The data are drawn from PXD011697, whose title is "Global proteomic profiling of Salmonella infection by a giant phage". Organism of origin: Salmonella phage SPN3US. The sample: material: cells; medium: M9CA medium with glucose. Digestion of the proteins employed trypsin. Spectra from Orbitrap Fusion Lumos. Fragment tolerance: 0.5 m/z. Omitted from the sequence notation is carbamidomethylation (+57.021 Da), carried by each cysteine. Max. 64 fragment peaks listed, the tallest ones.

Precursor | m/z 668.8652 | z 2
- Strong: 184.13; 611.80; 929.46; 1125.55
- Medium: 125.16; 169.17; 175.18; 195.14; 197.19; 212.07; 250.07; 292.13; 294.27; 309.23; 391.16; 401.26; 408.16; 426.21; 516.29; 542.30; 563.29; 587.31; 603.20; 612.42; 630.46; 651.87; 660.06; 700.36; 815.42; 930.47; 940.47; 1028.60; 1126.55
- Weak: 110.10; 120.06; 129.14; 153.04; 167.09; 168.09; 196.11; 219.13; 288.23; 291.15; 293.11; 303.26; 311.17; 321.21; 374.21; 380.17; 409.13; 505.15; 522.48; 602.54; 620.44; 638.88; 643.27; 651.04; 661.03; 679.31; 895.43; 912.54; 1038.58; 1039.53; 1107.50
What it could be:
* NPPVNDLADIIR 99%
Chemical formula: C58H97N17O19
Theoretical neutral mass: 1335.7147 Da
Explained intensity: 71%
Cleavages seen: 11 of 11
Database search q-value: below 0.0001
Precursor neutral mass: 1335.716 Da
Fragment ions: 1125.55 -> y10+, 611.80 -> y11++, 929.46 -> y8+, 184.13 -> a2+, 700.36 -> y6+, 563.29 -> y10++, 401.26 -> y3+, 1028.60 -> y9+, 212.07 -> b2+, 587.31 -> y5+, 815.42 -> y7+, 175.18 -> y1+, 660.06 -> p-H2O++, 516.29 -> y4+, 292.13 -> b3-NH3+, 309.23 -> b3+, 195.14 -> b2-NH3+, 408.16 -> b4+, 391.16 -> b4-NH3+, 930.47 -> y8+ 13C, 1126.55 -> y10+ 13C, 288.23 -> y2+, 291.15 -> b3-H2O+, 912.54 -> y8-NH3+, 1107.50 -> y10-H2O+, 505.15 -> b5-NH3+, 380.17 -> a4+